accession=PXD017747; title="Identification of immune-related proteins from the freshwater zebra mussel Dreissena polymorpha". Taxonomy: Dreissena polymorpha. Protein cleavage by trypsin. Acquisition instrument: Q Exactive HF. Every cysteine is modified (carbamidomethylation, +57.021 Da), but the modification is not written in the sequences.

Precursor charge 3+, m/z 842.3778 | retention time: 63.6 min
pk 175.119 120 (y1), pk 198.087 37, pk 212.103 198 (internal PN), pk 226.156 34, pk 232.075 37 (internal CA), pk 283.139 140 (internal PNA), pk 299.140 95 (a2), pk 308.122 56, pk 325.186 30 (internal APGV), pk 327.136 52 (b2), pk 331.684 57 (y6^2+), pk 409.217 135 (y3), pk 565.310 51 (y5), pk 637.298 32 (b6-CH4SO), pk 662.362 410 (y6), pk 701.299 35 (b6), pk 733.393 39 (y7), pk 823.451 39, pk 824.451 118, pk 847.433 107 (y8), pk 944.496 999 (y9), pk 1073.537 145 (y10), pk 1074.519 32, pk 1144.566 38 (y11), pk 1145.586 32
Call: YYVM[+15.9949]GATSFGAGCAEPNAPGVYAR, probability 90%
Formula: C111H161N29O35S2
Theoretical neutral mass: 2524.1151 Da
Matched intensity: 89%
Backbone bonds with an ion: 11 of 23
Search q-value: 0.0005
Protein's organism: Dreissena polymorpha
Neutral mass: 2524.112 Da
Order taken from the database: V3-A6, T7-C13, G20-V21, Y22-A23